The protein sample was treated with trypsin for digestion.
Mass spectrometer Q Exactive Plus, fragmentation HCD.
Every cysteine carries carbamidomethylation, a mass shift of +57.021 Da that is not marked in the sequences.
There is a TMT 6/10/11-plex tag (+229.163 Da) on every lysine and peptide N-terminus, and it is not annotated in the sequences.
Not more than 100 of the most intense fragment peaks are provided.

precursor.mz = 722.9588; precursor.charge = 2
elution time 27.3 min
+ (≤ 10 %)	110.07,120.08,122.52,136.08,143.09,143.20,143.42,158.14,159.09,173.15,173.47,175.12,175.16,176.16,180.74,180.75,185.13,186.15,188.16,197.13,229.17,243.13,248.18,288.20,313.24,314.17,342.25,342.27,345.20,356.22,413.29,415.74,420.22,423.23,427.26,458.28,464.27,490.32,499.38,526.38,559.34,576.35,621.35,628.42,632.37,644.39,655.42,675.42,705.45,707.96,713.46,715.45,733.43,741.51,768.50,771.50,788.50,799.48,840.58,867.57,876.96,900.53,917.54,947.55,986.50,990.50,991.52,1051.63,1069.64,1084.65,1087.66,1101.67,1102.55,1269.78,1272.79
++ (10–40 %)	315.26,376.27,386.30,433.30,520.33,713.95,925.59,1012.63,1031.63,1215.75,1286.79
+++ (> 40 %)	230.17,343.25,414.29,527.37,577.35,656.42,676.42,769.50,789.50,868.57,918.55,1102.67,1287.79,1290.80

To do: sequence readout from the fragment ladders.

The precursor has m/z 722.9588 and charge 2+, which gives a neutral mass of 1443.903 Da.

For the y series, read from the C-terminus and start from water plus a proton (19.018):
y1 376.27: +357.25 = K(+229.16)
y2 433.30: +57.03 = G
y3 520.33: +87.03 = S
y4 577.35: +57.02 = G
y5 676.42: +99.07 = V
y6 789.50: +113.08 = L/I
y7 918.55: +129.05 = E
y8 1031.63: +113.08 = L/I
y9 1102.67: +71.04 = A
From: last y ion; to: whole peptide (MH+); difference: 342.24 = L/I with the terminal +229.16

Reading the b ions from the N-terminus, with a proton (1.007) as the start:
b1 343.25: +342.24 = L/I with the terminal +229.16
b2 414.29: +71.04 = A
b3 527.37: +113.08 = L/I
b4 656.42: +129.05 = E
b5 769.50: +113.08 = L/I
b6 868.57: +99.07 = V
b7 925.59: +57.02 = G
b8 1012.63: +87.04 = S
b9 1069.64: +57.01 = G
What is left from the last b ion to MH+ less water: 357.26 = K(+229.16)

This spectrum was matched to LAIELVGSGK, which has a computed mass of 1443.907 Da. The ladders do not distinguish L from I.

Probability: 99%
Matched peaks:
mz,ion
185.13,int. AI
230.17,whole tag
243.13,int. IE
314.17,int. AIE
315.26,a1
343.25,b1
356.22,int. IEL
376.27,y1
386.30,a2
414.29,b2
427.26,int. AIEL
433.30,y2
499.38,a3
520.33,y3
527.37,b3
559.34,y4-H2O
577.35,y4
628.42,a4
656.42,b4
676.42,y5
713.95,precursor-H2O++
741.51,a5
769.50,b5
771.50,y6-H2O
789.50,y6
840.58,a6
868.57,b6
900.53,y7-H2O
918.55,y7
925.59,b7
1012.63,b8
1031.63,y8
1051.63,b9-H2O
1069.64,b9
1084.65,y9-H2O
1102.67,y9